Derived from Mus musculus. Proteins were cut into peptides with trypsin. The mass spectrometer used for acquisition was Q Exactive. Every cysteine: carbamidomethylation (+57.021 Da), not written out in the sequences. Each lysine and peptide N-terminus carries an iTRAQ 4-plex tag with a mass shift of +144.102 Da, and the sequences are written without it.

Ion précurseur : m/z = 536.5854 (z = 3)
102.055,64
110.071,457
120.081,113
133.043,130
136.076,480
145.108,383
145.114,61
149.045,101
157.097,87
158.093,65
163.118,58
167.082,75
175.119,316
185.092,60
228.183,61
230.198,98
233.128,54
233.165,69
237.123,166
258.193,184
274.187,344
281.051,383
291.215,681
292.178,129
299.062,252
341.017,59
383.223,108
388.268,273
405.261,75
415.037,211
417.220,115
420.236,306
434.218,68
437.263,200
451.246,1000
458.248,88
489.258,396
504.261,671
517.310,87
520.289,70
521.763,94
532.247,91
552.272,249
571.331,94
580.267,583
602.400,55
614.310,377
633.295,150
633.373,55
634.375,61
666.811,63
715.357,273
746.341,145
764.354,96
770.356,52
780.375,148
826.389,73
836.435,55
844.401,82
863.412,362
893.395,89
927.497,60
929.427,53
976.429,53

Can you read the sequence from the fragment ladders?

In neutral form, the 3+ precursor at m/z 536.5854 has a mass of 1606.734 Da.

Start at 19.018 (water plus a proton) and follow the y series from the C-terminus:
y1 291.215: +272.197 = K(+144.10)
y2 451.246: +160.031 = C(+57.02)
y3 614.310: +163.064 = Y
y4 715.357: +101.047 = T
y5 844.401: +129.044 = E
The whole peptide (MH+) lies 763.34 above the last y ion, matching a gap (residues unknown)

b series | from N-terminus | start H+ (1.007):
b1 292.178: +291.171 = F with the terminal +144.10
b2 420.236: +128.058 = Q
b3 580.267: +160.031 = C(+57.02)
b5 764.354: +184.087 = a gap, perhaps P + S
b6 893.395: +129.041 = E

Combined: FQC[184.087]ETYCK. These steps give only the mass of each gap.

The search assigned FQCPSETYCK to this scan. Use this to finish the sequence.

- PS: calculated 184.085, observed 184.087
Its calculated mass is 1606.736 Da, and the precursor gives 1606.734.

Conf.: 99%
Ion assignments:
| m/z | ion |
|---|---|
| 102.055 | imm. E |
| 120.081 | imm. F |
| 133.043 | imm. C(cam) |
| 136.076 | imm. Y |
| 145.108 | whole tag |
| 157.097 | int. PS-CO |
| 167.082 | int. PS-H2O |
| 185.092 | int. PS |
| 274.187 | y1-NH3 |
| 291.215 | y1 |
| 292.178 | b1 |
| 420.236 | b2 |
| 434.218 | y2-NH3 |
| 451.246 | y2 |
| 552.272 | a3 |
| 580.267 | b3 |
| 614.310 | y3 |
| 715.357 | y4 |
| 746.341 | b5-H2O |
| 764.354 | b5 |
| 826.389 | y5-H2O |
| 844.401 | y5 |
| 893.395 | b6 |
| 976.429 | b7-H2O |